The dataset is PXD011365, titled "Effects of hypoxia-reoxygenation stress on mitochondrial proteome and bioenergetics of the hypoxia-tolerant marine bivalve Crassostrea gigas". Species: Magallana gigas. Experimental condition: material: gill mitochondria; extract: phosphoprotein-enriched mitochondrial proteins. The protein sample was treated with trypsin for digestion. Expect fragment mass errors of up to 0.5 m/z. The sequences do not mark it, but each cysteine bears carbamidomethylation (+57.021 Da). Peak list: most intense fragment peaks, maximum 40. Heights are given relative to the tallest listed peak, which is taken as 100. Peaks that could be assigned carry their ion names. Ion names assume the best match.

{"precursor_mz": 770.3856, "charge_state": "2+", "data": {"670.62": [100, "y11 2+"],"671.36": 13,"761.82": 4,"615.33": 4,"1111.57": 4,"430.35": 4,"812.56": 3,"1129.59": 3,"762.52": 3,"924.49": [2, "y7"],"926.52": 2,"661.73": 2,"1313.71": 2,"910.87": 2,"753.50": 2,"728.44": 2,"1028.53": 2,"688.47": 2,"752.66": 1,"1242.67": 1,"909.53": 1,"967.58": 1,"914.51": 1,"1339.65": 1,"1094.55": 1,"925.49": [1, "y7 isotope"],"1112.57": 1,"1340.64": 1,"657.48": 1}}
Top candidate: SLPGNFFCLDTLR (90%)
Mods: only the fixed ones
Molecular formula: C69H106N18O20S
Theoretical neutral mass: 1538.7551 Da
Matched intensity: 62%
Neutral mass: 1538.757 Da
Residues the ladder does not order: S1-L2, P3-F6, F7-R13